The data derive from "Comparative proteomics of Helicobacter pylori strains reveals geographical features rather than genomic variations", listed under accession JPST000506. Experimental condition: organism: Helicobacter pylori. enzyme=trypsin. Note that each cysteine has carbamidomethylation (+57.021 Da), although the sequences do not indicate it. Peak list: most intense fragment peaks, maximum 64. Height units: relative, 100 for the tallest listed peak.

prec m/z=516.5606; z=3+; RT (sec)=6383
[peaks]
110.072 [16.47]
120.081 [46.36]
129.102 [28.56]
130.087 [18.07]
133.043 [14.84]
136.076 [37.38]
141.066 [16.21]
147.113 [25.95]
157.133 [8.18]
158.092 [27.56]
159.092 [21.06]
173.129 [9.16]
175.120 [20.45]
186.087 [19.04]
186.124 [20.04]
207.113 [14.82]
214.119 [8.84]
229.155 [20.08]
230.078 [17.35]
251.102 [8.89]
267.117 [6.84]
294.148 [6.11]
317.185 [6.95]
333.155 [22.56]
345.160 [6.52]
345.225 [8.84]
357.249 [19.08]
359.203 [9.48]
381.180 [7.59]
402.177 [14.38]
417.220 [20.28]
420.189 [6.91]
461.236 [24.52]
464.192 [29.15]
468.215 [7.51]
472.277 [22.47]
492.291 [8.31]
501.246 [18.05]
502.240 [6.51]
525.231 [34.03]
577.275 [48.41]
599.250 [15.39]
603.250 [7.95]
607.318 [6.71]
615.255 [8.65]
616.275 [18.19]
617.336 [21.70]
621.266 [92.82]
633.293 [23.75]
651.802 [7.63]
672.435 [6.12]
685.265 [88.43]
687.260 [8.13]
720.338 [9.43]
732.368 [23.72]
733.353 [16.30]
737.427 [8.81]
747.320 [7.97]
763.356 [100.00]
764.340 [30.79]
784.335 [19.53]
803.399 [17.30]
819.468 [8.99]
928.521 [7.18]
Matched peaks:
| m/z | ion |
|---|---|
| 120.08 | immonium F |
| 129.10 | y1-H2O |
| 130.09 | y1-NH3 |
| 133.04 | immonium C(cam) |
| 147.11 | y1 |
| 158.09 | a2 |
| 186.09 | b2 |
| 294.15 | y2 |
| 317.19 | y3-CH4SO |
| 333.16 | b3 |
| 345.16 | internal VNM |
| 381.18 | y3 |
| 402.18 | b4-H2O |
| 420.19 | b4 |
| 461.24 | y5-CH4SO |
| 468.22 | y4 |
| 501.25 | b5-H2O |
| 525.23 | y5 |
| 599.25 | y11-H2O++ |
| 616.28 | b6-NH3 |
| 621.27 | y6-CH4SO |
| 633.29 | b6 |
| 685.27 | y6 |
| 720.34 | y7-CH4SO |
| 747.32 | b7-NH3 |
| 764.34 | b7 |
| 784.34 | y7 |
Candidate: NAFSVNMVCGSSM[Oxidation]K
ID confidence: 0.99
Alternatives: nothing close
Mods: oxidation on M13; Calculated monoisotopic mass: 1546.6578 Da; Share of listed intensity explained: 50%; Order not fixed by the main ion series: N1-A2, V5-N6